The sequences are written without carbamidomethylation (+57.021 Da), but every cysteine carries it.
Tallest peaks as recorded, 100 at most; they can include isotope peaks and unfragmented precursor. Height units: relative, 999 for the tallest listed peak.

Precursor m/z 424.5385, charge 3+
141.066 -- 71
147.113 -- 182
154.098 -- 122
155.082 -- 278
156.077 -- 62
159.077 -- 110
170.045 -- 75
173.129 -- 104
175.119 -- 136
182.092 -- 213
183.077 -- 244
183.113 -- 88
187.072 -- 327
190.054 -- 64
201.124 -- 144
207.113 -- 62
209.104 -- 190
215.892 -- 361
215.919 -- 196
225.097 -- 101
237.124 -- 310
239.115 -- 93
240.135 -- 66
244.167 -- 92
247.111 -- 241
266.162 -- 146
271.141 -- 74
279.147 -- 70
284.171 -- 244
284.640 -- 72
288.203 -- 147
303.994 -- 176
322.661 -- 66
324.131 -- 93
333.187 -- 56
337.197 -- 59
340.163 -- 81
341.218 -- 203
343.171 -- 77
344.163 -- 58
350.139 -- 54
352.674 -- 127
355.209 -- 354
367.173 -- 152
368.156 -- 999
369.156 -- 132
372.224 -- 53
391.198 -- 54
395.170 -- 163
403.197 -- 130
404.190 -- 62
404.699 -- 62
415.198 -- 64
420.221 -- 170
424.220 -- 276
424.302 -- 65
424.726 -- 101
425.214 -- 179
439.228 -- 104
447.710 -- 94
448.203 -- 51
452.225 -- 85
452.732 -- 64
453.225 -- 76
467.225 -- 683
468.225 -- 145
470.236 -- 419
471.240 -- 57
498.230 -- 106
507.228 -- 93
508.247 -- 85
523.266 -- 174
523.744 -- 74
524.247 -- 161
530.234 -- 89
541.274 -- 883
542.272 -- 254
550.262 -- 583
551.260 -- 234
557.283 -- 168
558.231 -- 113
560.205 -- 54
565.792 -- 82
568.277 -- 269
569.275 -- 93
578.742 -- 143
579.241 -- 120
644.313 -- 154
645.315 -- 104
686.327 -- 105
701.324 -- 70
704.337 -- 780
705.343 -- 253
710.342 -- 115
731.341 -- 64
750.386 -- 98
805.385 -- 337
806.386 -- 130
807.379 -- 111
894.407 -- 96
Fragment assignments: 147.113 is y(1), 159.077 is int(AD-CO), 173.129 is int(VT-CO), 182.092 is b(2)-H2O, 183.077 is b(2)-NH3, 183.113 is int(VT-H2O), 187.072 is int(AD), 201.124 is int(VT), 209.104 is int(AH), 239.115 is b(3)-H2O, 266.162 is y(2)-H2O, 271.141 is y(5) 2+, 284.171 is y(2), 324.131 is int(DAH), 337.197 is y(3)-H2O, 340.163 is a(4), 344.163 is y(6)-NH3 2+, 352.674 is y(6) 2+, 355.209 is y(3), 368.156 is b(4), 369.156 is b(4) isotope, 395.170 is int(ADAH), 403.197 is y(7) 2+, 439.228 is a(5), 452.225 is y(4)-H2O, 467.225 is b(5), 468.225 is b(5) isotope, 470.236 is y(4), 471.240 is y(4) isotope, 508.247 is y(9) 2+, 523.266 is y(5)-H2O, 524.247 is y(5)-NH3, 541.274 is y(5), 542.272 is y(5) isotope, 550.262 is b(6)-H2O, 568.277 is b(6), 569.275 is b(6) isotope, 686.327 is y(6)-H2O, 704.337 is y(6), 705.343 is y(6) isotope, 731.341 is b(7), 805.385 is y(7), 806.386 is y(7) isotope
Suggested sequence: QAGE[Dehydrated]VTYADAHK (90%)
Mods: dehydration on E4; Formula: C55H82N16O19; Mass error: -0.4 ppm; Intensity explained: 60%; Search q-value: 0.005; Observed mass: 1270.594 Da

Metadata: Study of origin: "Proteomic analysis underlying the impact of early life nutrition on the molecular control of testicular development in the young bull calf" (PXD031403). Sample from Bos taurus. Recorded for this sample: material: testes parenchyma. Proteolytic enzyme: trypsin. Instrument and fragmentation method: Q Exactive, HCD.